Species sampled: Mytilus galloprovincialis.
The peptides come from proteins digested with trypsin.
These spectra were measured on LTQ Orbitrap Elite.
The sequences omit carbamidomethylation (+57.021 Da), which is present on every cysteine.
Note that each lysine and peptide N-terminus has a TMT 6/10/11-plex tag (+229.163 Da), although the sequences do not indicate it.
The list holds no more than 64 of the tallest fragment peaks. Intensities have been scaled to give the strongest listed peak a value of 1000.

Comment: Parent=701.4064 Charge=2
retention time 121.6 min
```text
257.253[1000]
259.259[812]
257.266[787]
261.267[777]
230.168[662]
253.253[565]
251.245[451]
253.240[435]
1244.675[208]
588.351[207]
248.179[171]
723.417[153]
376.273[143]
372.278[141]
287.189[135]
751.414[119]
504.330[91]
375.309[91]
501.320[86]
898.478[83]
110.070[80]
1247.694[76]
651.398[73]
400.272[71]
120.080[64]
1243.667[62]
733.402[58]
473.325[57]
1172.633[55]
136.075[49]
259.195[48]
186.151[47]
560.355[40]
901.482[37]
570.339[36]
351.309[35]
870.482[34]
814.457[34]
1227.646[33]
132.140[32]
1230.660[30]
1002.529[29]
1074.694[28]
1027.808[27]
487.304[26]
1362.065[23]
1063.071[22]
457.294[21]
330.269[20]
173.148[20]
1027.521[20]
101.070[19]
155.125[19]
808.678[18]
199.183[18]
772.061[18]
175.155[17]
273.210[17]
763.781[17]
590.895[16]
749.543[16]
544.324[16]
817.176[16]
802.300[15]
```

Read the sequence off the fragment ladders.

Since the precursor at m/z 701.4064 has charge 2+, its neutral mass is 1400.798 Da.

y ladder as read from the C-terminus, with water plus a proton (19.018) as the base:
y1 376.273: +357.255 = K(+229.16)
y2 504.330: +128.057 = Q
y3 651.398: +147.068 = F
y4 814.457: +163.059 = Y
y5 901.482: +87.025 = S
y6 1002.529: +101.047 = T
Whole peptide (MH+) minus the last y ion: 399.28 = a gap consistent with A + V, or G + L/I, after taking off the terminal +229.16

In the b series, reading runs from the N-terminus and begins at a proton (1.007):
b1 287.189: +286.182 = G with the terminal +229.16
b2 400.272: +113.083 = L/I
b3 501.320: +101.048 = T
b4 588.351: +87.031 = S
b5 751.414: +163.063 = Y
b6 898.478: +147.064 = F
MH+ less water exceeds the last b ion by 485.32, corresponding to a gap consistent with K(+229.16) + Q

The matching peptide is GLTSYFQK; 1400.807 Da is its calculated mass. The steps do not tell L from I, so the letters chosen there are not shown by the ladders.

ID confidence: 0.99
Fragment assignments:
  376.273 y1 +K
  504.330 y2 +Q
  651.398 y3 +F
  814.457 y4 +Y
  901.482 y5 +S
  1002.529 y6 +T
  287.189 b1 +G
  400.272 b2 +L
  501.320 b3 +T
  588.351 b4 +S
  751.414 b5 +Y
  898.478 b6 +F
  487.304 y2-NH3
  570.339 b4-H2O
  733.402 b5-H2O
  259.195 a1
  372.278 a2
  473.325 a3
  560.355 a4
  723.417 a5
  870.482 a6
  101.070 immonium Q
  120.080 immonium F
  136.075 immonium Y
  230.168 intact tag